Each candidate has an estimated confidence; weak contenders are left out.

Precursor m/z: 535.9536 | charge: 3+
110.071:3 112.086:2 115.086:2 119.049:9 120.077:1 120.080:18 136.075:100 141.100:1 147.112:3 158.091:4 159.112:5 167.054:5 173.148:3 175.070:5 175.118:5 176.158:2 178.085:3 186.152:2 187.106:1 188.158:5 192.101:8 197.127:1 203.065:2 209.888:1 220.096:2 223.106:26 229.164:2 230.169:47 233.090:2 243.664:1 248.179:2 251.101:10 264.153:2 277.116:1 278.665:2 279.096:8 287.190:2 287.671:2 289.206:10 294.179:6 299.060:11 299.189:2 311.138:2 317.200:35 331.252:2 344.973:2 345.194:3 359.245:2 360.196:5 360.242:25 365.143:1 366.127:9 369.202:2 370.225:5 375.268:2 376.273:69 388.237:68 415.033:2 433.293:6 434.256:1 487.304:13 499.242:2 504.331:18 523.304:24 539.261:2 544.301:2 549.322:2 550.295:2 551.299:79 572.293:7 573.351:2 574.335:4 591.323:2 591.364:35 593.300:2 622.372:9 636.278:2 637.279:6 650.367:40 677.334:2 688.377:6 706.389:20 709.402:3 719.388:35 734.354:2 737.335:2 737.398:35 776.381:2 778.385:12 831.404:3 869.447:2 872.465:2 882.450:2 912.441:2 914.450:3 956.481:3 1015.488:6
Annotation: imm. Y = 136.075, int VS-28 = 159.112, int DS-28 = 175.070, int VS = 187.106, int DS = 203.065, int SY-28 = 223.106, cleaved tag = 230.169, int SY-18 = 233.090, int SY = 251.101, int YD = 279.096, y3-17(2+) = 287.671, a1 = 289.206, b1 = 317.200, y1-17 = 359.245, a2 = 360.242, int SYD = 366.127, b2-18 = 370.225, y1 = 376.273, b2 = 388.237, y2-17 = 487.304, y2 = 504.331, a3 = 523.304, b3 = 551.299, y3-18 = 573.351, y3-17 = 574.335, y3 = 591.364, a4 = 622.372, b4 = 650.367, y4-18 = 688.377, y4 = 706.389, a5 = 709.402, b5-18 = 719.388, b5 = 737.398, y5 = 869.447, b6-18 = 882.450, y6 = 956.481, b7 = 1015.488
Proposed sequence: (tmt)-SAYVSYDSQK(tmt)
Match probability: 99%
Elemental formula: C66[13C]8H114N14[15N]2O23
Calculated mass: 1604.8452 Da
Error: -3.9 ppm
Bond coverage: 9 of 9
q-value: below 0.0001
Source protein: Transmembrane protein 106B (Tmem106b, Q6AYA5)
Location: 131-140
Organism: Rattus norvegicus
Probably mixed in: (tmt)-GGGGNFGPGPGSNFR [z=3] - y1 = 175.118, b5 = 572.293, y6 = 677.334, y7 = 734.354, b7 = 776.381, y8 = 831.404

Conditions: The study's record names Mus musculus and Rattus norvegicus. Peptides were generated by digestion with trypsin. Spectra from Q Exactive HF.